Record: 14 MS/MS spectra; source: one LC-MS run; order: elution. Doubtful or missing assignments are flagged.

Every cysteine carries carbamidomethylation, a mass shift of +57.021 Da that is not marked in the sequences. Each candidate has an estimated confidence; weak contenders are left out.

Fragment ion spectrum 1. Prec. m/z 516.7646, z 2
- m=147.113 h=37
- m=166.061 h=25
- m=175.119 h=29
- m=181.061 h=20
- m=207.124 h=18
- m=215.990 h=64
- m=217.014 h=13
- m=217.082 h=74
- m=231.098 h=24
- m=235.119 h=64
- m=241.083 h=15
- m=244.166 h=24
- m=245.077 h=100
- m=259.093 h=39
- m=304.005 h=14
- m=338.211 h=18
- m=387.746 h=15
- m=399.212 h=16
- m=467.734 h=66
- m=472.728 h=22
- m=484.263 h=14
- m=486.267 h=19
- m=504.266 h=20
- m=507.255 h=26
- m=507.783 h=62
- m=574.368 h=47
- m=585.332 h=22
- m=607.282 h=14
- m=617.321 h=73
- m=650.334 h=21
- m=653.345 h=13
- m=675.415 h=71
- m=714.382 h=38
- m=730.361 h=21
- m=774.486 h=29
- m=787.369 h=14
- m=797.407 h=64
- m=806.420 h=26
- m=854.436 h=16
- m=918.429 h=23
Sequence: none found

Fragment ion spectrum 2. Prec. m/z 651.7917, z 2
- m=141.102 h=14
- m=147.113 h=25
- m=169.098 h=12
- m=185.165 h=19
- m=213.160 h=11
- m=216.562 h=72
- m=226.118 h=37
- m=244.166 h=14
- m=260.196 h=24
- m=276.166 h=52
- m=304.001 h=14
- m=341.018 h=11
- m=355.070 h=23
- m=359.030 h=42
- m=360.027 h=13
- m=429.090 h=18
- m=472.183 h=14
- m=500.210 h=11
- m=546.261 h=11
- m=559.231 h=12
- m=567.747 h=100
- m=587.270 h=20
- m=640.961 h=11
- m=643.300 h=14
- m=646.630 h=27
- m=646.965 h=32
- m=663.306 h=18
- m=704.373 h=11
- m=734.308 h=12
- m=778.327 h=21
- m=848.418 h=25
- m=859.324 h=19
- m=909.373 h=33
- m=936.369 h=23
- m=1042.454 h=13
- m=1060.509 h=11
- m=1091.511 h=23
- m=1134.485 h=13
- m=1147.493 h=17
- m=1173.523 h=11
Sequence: unassigned

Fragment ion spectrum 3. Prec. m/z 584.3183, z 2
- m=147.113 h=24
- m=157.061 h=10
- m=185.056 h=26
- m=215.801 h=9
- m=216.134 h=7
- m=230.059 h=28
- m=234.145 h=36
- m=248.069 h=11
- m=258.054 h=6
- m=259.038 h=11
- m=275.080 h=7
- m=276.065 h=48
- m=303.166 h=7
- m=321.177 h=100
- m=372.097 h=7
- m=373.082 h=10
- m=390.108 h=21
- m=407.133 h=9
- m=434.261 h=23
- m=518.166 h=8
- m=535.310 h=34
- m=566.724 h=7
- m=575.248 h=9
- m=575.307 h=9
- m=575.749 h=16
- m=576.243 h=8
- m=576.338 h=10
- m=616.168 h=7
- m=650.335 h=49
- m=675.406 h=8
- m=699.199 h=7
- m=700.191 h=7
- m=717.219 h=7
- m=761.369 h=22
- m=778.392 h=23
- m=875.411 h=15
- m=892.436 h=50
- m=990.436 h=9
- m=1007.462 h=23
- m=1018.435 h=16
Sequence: KSESKSSISSK [doubtful, 30%]
Interpreted peaks: 147.11 is y1 | 216.13 is b2 | 234.15 is y2 | 303.17 is y3-H2O | 321.18 is y3 | 434.26 is y4 | 575.31 is precursor-H2O++

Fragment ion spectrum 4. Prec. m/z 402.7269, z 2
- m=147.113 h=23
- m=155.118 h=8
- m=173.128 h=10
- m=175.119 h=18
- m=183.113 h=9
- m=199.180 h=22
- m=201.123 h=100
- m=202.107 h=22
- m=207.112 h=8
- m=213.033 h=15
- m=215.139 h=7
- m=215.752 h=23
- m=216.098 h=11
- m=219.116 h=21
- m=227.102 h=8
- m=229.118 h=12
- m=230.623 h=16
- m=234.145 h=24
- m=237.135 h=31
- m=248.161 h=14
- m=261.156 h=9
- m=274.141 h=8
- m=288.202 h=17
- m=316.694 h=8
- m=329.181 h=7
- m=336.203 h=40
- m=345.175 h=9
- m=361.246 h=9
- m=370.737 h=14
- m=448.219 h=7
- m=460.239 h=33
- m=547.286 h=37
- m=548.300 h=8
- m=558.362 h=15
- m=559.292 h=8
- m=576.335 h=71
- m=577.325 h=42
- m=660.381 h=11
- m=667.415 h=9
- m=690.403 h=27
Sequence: DLSQLTK [doubtful, 25%]
Interpreted peaks: 147.11 is y1 | 201.12 is a2 | 229.12 is b2 | 248.16 is y2 | 329.18 is int(LSQ) | 361.25 is y3 | 576.34 is y5

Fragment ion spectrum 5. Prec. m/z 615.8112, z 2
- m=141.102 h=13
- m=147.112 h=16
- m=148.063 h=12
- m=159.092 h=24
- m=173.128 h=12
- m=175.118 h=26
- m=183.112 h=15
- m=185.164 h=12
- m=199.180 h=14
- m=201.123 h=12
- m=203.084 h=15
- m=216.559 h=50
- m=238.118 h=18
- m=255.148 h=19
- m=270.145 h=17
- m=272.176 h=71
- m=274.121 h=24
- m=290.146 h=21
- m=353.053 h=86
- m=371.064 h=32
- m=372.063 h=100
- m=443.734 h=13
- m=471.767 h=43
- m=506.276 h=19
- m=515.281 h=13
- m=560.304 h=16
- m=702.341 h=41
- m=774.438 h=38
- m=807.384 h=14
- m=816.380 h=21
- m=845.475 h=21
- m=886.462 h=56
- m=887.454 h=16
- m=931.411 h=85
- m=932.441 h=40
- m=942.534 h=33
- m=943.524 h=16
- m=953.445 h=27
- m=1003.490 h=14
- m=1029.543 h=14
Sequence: AMAAPESGLEVR [tentative, 60%]
Interpreted peaks: 175.12 is y1 | 203.08 is b2 | 274.12 is b3 | 443.73 is y8++ | 886.46 is y8

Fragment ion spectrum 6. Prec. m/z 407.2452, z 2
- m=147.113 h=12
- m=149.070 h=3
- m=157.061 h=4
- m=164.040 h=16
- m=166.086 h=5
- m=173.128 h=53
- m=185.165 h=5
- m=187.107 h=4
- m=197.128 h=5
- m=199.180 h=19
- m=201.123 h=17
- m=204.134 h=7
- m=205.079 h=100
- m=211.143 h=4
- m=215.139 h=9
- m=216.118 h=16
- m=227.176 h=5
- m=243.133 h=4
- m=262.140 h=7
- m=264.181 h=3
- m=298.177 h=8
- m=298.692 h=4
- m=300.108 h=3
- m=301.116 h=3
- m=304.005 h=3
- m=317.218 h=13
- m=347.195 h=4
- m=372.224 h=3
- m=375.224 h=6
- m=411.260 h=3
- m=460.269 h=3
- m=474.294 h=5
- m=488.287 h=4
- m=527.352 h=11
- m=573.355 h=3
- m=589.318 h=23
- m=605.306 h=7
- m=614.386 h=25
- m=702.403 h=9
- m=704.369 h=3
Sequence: QASPVALK [tentative, 45%]
Interpreted peaks: 147.11 is y1 | 264.18 is y5++ | 298.69 is y6-H2O++ | 527.35 is y5 | 614.39 is y6

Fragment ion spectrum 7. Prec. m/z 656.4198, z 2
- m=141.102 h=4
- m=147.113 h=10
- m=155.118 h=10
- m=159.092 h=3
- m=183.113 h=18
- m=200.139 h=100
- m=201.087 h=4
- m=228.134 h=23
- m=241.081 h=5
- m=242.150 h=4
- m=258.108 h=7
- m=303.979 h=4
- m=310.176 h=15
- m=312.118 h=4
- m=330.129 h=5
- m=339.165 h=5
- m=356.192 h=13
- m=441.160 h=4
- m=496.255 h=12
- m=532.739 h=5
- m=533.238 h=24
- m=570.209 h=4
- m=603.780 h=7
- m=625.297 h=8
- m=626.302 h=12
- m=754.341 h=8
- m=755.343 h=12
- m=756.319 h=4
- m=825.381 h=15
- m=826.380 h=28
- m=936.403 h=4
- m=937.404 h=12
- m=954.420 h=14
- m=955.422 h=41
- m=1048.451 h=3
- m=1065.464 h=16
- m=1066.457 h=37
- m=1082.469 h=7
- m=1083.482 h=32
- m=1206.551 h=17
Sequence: not identified
A peptide near this m/z would explain some peaks: NLQEAEEWYK [z=2] - 147.11 is y1 | 228.13 is b2 | 310.18 is y2 | 356.19 is b3 | 496.26 is y3 | 625.30 is y4 | 754.34 is y5 | 825.38 is y6 | 954.42 is y7

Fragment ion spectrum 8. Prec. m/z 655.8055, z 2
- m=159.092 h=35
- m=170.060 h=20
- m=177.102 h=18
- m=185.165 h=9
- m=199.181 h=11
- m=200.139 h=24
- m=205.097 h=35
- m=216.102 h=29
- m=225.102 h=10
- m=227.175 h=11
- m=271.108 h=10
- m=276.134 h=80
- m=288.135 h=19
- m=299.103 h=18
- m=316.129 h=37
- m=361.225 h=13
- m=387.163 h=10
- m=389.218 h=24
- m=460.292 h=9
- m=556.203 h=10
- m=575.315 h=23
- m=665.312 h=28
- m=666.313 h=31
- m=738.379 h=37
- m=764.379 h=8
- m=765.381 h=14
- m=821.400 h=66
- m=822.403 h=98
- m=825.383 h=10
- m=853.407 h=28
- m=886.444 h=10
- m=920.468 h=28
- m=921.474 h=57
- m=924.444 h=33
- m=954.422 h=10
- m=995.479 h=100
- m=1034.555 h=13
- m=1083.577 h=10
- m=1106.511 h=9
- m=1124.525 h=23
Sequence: WEAADYAESLR [confident, 98%]
Chemical formula: C58H83N15O20
Backbone bonds with an ion: 6 of 10
Residues whose order the peaks leave open: A7-R11
Interpreted peaks: 159.09 is imm W | 288.14 is a2 | 316.13 is b2 | 387.16 is b3 | 575.32 is y5 | 738.38 is y6 | 853.41 is y7 | 924.44 is y8 | 995.48 is y9 | 1106.51 is y10-H2O | 1124.53 is y10

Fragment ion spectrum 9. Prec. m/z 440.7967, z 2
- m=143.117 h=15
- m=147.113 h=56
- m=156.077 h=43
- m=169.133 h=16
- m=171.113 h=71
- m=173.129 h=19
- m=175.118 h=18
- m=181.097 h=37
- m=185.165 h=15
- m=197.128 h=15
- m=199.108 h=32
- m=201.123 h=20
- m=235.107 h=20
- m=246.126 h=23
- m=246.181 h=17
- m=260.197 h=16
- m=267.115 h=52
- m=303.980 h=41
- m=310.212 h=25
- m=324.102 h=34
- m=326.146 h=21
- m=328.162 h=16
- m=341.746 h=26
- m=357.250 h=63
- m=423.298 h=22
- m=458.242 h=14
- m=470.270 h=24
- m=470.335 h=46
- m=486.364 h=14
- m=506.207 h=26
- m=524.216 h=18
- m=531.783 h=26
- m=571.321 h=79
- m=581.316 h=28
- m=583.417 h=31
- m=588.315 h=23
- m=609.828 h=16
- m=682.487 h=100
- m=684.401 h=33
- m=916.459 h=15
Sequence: TPPVLILK [tentative, 60%]
Interpreted peaks: 147.11 is y1 | 171.11 is a2 | 181.10 is b2-H2O | 199.11 is b2 | 260.20 is y2 | 310.21 is int(PVL) | 341.75 is y6++ | 423.30 is int(PVLI) | 486.36 is y4 | 682.49 is y6
Likely co-fragmented peptide: YCLSILTSHVK [z=3] - 246.18 is y2 | 324.10 is b2 | 470.27 is y4 | 524.22 is b4 | 571.32 is y5 | 684.40 is y6

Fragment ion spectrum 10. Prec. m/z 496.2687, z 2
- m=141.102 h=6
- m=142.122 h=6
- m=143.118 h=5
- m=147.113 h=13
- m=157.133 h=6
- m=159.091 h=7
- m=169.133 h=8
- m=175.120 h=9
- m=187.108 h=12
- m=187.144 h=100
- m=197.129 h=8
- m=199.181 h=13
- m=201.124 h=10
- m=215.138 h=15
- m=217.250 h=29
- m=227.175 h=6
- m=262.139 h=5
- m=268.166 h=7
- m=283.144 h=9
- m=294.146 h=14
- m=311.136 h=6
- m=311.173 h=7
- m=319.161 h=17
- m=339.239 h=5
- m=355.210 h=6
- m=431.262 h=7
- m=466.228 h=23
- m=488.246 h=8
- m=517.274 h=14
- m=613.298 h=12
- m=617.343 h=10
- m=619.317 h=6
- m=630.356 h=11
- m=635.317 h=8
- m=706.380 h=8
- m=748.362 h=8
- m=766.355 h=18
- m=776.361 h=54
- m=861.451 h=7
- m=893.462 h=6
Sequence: not identified

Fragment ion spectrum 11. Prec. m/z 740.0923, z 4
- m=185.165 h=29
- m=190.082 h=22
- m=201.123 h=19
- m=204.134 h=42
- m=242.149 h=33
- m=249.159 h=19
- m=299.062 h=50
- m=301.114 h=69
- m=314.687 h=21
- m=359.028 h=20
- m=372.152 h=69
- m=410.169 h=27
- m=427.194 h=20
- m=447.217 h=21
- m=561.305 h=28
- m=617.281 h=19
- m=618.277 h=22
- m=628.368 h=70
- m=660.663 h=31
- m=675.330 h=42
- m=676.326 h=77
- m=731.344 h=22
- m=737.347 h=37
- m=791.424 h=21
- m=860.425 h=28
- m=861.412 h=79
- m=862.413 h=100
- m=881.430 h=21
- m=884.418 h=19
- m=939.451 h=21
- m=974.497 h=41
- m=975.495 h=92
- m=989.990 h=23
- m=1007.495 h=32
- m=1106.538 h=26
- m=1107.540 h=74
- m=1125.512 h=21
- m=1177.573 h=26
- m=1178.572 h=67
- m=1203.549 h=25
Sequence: unassigned
A peptide near this m/z would explain some peaks: DGQAMLWDLNEGK [z=2] - 204.13 is y2 | 301.11 is b3 | 372.15 is b4 | 447.22 is y4 | 675.33 is y6 | 861.41 is y7 | 974.50 is y8

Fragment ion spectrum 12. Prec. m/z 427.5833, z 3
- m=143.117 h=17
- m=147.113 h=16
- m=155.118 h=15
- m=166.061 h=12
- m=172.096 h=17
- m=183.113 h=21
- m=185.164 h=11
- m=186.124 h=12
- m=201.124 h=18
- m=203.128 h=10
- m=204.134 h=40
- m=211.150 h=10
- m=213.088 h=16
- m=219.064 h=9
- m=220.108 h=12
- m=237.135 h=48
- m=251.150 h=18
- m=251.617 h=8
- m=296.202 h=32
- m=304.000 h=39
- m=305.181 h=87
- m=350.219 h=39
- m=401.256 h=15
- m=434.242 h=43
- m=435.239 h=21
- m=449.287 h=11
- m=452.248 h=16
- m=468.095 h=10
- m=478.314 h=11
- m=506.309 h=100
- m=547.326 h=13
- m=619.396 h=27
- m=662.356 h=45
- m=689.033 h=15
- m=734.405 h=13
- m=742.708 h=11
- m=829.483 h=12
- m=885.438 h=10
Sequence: no peptide assigned

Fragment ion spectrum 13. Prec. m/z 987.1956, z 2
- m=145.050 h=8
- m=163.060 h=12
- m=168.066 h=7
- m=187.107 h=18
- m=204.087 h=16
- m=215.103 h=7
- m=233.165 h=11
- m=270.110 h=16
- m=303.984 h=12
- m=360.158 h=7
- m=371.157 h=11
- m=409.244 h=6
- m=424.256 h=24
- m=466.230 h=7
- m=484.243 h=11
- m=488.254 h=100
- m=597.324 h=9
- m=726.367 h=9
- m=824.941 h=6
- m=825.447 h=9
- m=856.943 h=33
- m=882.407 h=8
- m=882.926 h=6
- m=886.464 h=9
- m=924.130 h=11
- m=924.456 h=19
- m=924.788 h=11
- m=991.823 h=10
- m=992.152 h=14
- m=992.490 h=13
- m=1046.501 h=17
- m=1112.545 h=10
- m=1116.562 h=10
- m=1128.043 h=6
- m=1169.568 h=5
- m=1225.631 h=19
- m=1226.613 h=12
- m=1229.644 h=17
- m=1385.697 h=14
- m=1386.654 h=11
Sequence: unidentified

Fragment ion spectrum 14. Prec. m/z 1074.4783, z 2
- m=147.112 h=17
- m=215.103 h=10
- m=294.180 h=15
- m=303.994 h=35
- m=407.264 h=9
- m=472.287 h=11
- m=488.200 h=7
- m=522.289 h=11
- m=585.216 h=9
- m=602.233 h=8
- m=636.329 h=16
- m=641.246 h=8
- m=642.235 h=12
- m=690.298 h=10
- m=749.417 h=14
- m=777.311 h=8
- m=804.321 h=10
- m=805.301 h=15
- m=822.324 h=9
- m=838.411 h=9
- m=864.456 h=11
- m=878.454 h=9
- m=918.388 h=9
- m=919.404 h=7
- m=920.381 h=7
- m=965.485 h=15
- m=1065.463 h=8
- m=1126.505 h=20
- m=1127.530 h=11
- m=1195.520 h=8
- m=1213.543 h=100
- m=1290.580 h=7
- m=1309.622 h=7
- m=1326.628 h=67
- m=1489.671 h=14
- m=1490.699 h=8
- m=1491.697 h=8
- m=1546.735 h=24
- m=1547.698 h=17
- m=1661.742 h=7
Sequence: no confident match

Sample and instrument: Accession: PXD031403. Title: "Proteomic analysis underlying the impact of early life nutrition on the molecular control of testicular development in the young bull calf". Source organism: Bos taurus. Experimental condition: material: testes parenchyma. The digest was prepared with trypsin. Fragmentation by HCD; spectra measured on Q Exactive.